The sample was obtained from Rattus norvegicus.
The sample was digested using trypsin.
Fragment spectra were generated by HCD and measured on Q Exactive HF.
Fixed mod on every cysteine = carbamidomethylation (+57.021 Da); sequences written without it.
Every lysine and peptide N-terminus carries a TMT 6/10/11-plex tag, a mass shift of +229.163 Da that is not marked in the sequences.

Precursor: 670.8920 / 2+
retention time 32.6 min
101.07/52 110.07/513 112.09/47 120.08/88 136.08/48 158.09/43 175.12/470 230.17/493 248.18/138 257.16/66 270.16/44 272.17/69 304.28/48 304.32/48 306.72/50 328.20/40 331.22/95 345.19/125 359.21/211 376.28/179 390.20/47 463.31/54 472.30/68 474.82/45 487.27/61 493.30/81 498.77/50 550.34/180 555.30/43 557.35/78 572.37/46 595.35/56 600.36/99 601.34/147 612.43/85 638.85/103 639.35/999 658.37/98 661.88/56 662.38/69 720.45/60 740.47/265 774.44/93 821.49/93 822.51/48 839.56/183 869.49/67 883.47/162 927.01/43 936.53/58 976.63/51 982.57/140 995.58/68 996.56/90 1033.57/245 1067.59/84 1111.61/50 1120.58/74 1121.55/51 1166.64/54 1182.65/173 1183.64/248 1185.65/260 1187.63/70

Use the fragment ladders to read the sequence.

Precursor: m/z 670.8920; charge: 2+; neutral mass: 1339.769 Da.

y-ion ladder, read starting at the C-terminus, from H2O plus a proton (19.018):
y1 175.12: +156.10 = R
y? 869.49: +694.37 = a gap, not read here
y? 982.57: +113.08 = L/I
Subtract the last y ion from the whole peptide (MH+): 358.21 = E with the terminal +229.16

The b ions, taken from the N-terminus, build up from a proton (1.007):
b1 359.21: +358.20 = E with the terminal +229.16
b2 472.30: +113.09 = L/I
b3 601.34: +129.04 = E
b4 658.37: +57.03 = G
b6 883.47: +225.10 = possibly P + Q
b7 996.56: +113.09 = L/I
b8 1067.59: +71.03 = A
MH+ minus water minus the last b ion: 255.18 = possibly R + V

The complement of y 175.12 lies 99.07 from b 1067.59: V

Together the steps give ELEG<225.10>LAVR, with each open stretch written as its mass. Mass does not tell L from I, so L stands for either.

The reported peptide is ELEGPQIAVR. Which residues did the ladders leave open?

225.10 Da is PQ, whose residues add up to 225.111.
Calculated mass 1339.766 Da; observed 1339.769 Da.

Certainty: 99%
Fragment annotation: 230.17 -> intact tag, 175.12 -> y1+, 359.21 -> b1+, 883.47 -> b6+, 601.34 -> b3+, 982.57 -> y9+, 658.37 -> b4+, 331.22 -> a1+, 996.56 -> b7+, 1067.59 -> b8+, 662.38 -> prec-NH3++, 472.30 -> b2+, 869.49 -> y8+, 257.16 -> y2-NH3+, 661.88 -> prec-H2O++, 101.07 -> Imm-Q, 112.09 -> Imm-R-NH3, 158.09 -> y1-NH3+, 328.20 -> y3-NH3+